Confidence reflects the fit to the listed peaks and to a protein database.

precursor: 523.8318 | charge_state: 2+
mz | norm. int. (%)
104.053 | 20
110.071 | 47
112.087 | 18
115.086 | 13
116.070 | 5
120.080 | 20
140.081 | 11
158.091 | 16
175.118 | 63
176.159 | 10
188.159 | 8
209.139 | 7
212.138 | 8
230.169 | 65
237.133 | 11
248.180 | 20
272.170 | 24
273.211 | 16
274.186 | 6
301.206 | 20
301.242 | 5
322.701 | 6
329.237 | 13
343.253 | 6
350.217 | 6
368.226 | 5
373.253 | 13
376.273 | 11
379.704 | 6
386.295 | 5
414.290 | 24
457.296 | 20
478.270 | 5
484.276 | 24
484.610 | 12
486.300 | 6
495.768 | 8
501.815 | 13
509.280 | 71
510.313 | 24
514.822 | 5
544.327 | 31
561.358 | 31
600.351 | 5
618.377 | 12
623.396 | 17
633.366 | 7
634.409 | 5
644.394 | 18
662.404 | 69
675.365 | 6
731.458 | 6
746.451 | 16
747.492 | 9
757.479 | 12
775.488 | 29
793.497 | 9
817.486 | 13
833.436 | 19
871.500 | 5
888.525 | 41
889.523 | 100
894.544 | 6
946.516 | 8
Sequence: (+229.16)-ALFTLPR (fairly confident, 85%); or (+229.16)-ALFTIPR (doubtful, 15%)
Formula: C47[13C]4H84N11[15N]O11 | Theoretical neutral mass: 1045.6487 Da | Precursor mass error: +0.3 ppm | Bond coverage: 6 of 6 | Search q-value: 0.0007 | Neutral mass: 1045.649 Da | Stretches of unproven order: none
Labelled peaks for the leading candidate:
662.404 b4
230.169 cleaved tag
175.118 y1
561.358 b3
775.488 b5
414.290 b2
272.170 y2
301.206 b1
120.080 immonium F
644.394 b4-18
112.087 immonium R-17
746.451 y6
273.211 a1
158.091 y1-17
757.479 b5-18
747.492 a5
633.366 y5
486.300 y4
514.822 p-18(2+)
368.226 y3-17
634.409 a4
386.295 a2

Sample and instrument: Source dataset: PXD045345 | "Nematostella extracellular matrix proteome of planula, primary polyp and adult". The sample originates from Nematostella vectensis. Experimental condition: material: decellularized mesoglea (extracellular matrix). The digest was prepared with trypsin. Instrument used: Q Exactive.